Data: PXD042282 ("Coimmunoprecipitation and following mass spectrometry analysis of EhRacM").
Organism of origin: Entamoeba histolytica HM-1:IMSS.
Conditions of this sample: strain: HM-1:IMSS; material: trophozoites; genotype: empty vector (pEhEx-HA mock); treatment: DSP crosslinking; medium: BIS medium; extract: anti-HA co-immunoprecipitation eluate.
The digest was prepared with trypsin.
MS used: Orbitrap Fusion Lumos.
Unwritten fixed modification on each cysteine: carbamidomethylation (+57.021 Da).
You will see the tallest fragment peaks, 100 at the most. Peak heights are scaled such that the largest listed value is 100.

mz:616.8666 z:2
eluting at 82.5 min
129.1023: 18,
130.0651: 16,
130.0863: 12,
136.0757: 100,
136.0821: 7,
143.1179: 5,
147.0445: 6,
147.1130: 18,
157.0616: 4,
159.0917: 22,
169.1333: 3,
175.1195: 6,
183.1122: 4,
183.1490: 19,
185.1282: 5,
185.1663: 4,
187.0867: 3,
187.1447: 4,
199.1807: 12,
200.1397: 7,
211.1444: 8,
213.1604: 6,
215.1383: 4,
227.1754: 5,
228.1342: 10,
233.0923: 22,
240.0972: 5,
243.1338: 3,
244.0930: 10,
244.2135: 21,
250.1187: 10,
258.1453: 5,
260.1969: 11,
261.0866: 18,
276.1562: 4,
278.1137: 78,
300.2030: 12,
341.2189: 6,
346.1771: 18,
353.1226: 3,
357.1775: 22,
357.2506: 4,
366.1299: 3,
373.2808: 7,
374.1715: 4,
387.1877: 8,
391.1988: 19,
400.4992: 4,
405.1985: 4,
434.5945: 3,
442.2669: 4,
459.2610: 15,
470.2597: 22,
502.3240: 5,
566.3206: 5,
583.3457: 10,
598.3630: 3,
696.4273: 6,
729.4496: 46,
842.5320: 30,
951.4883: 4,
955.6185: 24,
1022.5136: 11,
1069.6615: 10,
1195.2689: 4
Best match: YNLLLNELLK, probability 99%
PTMs: none; Calculated mass: 1231.7176 Da; Bond coverage: 8 of 9; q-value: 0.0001; From protein: Rho guanine nucleotide exchange factor, putative (EHI_110980, C4M5I0); Precursor neutral mass: 1231.719 Da
Fragment ions: 136.0757 (imm. Y), 278.1137 (b(2)), 729.4496 (y(6)), 842.5320 (y(7)), 955.6185 (y(8)), 357.1775 (int. LNE), 470.2597 (int. LLNE), 391.1988 (b(3)), 147.1130 (y(1)), 129.1023 (y(1)-H2O), 261.0866 (b(2)-NH3), 130.0863 (y(1)-NH3), 199.1807 (int. LL-CO), 260.1969 (y(2)), 244.0930 (int. NE), 1069.6615 (y(9)), 250.1187 (a(2)), 228.1342 (int. NL), 373.2808 (y(3)), 200.1397 (int. NL-CO), 341.2189 (int. NLL), 502.3240 (y(4)), 227.1754 (int. LL), 374.1715 (b(3)-NH3), 215.1383 (int. EL-CO), 243.1338 (int. EL)